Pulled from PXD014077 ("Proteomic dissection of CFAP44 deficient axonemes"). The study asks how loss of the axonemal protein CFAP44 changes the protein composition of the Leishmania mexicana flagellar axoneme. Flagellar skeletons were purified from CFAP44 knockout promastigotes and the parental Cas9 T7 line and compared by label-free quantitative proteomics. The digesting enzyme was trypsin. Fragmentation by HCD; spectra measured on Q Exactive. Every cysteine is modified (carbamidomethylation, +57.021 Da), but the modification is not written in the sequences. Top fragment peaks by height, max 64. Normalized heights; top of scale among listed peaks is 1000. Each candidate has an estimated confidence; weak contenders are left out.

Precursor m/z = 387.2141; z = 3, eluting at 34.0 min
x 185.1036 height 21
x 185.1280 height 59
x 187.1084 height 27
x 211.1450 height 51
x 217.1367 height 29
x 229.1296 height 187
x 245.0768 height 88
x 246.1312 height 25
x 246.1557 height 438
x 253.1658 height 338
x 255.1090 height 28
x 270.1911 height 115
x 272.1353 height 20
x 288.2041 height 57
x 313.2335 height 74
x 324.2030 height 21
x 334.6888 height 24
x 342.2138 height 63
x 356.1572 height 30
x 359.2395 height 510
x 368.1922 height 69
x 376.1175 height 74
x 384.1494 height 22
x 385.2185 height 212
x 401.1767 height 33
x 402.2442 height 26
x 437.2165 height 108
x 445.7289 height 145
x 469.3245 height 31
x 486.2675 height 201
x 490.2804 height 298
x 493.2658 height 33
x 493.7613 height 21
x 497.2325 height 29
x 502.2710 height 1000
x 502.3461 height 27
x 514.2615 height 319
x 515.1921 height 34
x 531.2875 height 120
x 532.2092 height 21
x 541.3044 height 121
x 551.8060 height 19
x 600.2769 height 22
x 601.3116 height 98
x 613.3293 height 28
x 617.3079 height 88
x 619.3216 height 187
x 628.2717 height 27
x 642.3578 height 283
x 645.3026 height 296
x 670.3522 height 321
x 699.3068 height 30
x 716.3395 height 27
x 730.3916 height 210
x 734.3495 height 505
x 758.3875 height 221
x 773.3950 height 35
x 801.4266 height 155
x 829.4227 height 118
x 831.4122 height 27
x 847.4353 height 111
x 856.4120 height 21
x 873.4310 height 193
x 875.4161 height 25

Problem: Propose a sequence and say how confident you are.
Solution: GVLRDEMLAR (99%)

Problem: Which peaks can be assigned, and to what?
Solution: int LA at 185.13; y2-NH3 at 229.13; int DE at 245.08; y2 at 246.16; int LR at 270.19; int RD at 272.14; y3-NH3 at 342.21; y3 at 359.24; int DEM at 376.12; int LRD at 385.22; int RDE at 401.18; y7-NH3^2 at 437.22; y7^2 at 445.73; y4 at 490.28; y8-NH3^2 at 493.76; y8^2 at 502.27; int LRDE at 514.26; b5 at 541.30; y9^2 at 551.81; y5-H2O at 601.31; y5 at 619.32; a6 at 642.36; b6 at 670.35; y6-H2O at 716.34; y6 at 734.35; y7-NH3 at 873.43